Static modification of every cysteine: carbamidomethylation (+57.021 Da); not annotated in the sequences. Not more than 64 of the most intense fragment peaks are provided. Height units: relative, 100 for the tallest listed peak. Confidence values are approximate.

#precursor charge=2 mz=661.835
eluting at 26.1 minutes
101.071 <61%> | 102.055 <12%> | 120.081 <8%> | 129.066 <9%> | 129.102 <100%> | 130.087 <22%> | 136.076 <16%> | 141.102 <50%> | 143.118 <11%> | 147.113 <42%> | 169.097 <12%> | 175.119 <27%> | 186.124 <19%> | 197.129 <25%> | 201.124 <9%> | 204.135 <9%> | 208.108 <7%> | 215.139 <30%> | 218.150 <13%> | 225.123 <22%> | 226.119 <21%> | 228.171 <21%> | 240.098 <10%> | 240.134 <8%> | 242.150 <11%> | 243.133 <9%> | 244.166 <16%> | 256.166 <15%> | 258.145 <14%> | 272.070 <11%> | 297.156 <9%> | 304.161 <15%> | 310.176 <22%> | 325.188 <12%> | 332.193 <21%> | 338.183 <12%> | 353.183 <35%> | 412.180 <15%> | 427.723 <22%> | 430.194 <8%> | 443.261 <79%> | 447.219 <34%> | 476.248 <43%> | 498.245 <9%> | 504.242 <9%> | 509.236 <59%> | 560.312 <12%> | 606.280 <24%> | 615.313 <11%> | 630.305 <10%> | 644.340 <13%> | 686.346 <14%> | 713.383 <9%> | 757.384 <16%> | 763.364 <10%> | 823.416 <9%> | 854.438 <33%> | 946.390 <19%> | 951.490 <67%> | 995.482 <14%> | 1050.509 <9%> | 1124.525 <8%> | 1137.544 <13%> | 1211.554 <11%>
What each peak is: 147.113 -> y1 +K, 218.150 -> y2 +A, 443.261 -> y4 +PQ, 615.313 -> y6 +GD, 686.346 -> y7 +A, 757.384 -> y8 +A, 854.438 -> y9 +P, 427.723 -> y9²⁺, 951.490 -> y10 +P, 476.248 -> y10²⁺, 243.133 -> b2 +EL, 129.102 -> y1-H2O, 130.087 -> y1-NH3, 201.124 -> y2-NH3, 225.123 -> b2-H2O, 353.183 -> b3-H2O, 102.055 -> a1, 215.139 -> a2, 240.134 -> internal PAA, 297.156 -> internal PQA, 412.180 -> internal DPQA, 509.236 -> internal PPAAGD, 101.071 -> immonium Q
Match: ELQPPAAGDPQAK selected as M+1
Probability: 50%
Alternative assignments: ELQ(deam)PPAAGDPQAK - 40%
Source protein: TBC1 domain family member 9B (TBC1D9B, Q66K14) | Location: 1098-1110 | Measured neutral mass: 1321.655 Da (M+1 peak)

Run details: Species sampled: Homo sapiens. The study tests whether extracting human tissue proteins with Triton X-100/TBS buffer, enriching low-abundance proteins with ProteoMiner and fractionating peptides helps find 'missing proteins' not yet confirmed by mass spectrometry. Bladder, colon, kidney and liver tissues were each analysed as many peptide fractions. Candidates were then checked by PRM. Sample conditions: material: liver tissue; method: LC-MS/MS, Q Exactive HF. Digestion: trypsin. Frag. method: HCD.